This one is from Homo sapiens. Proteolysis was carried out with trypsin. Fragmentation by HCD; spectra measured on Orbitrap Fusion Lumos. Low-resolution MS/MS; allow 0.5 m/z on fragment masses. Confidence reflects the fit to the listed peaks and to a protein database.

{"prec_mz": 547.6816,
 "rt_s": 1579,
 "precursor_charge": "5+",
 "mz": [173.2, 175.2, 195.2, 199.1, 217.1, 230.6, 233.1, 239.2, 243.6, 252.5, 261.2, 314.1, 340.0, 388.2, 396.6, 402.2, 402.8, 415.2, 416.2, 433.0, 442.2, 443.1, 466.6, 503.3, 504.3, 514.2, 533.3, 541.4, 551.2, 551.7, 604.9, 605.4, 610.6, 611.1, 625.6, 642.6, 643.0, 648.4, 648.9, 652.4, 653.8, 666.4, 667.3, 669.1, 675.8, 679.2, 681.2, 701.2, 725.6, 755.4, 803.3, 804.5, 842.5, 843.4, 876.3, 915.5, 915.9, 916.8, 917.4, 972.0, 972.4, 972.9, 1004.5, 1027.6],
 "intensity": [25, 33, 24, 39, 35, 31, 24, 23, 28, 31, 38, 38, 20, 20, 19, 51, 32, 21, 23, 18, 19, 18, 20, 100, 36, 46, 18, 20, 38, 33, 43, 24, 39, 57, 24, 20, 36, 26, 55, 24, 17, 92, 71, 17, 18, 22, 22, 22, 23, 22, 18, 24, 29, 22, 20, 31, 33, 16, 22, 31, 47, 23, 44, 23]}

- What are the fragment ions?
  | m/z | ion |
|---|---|
| 175.2 | y1 |
| 195.2 | b2 |
| 217.1 | b4^2+ |
| 314.1 | b3-H2O |
| 396.6 | b7^2+ |
| 402.2 | y6^2+ |
| 415.2 | b4-H2O |
| 416.2 | y3 |
| 433.0 | b4 |
| 503.3 | y4 |
| 504.3 | y4 M+1 |
| 648.4 | y5-H2O or y17^3+ |
| 666.4 | y5 |
| 679.2 | b6 |
| 701.2 | y12^2+ |
| 725.6 | b13^2+ |
| 803.3 | y6 |
| 915.9 | y16^2+ |
| 917.4 | y7 |
| 972.4 | y17^2+ |
| 1004.5 | y8 |

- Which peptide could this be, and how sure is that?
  {"GHHTVFLLSEGRDIAPSNHYSLQR": 0.99}

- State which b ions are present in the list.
  b2, b4, b6, b7 and b13.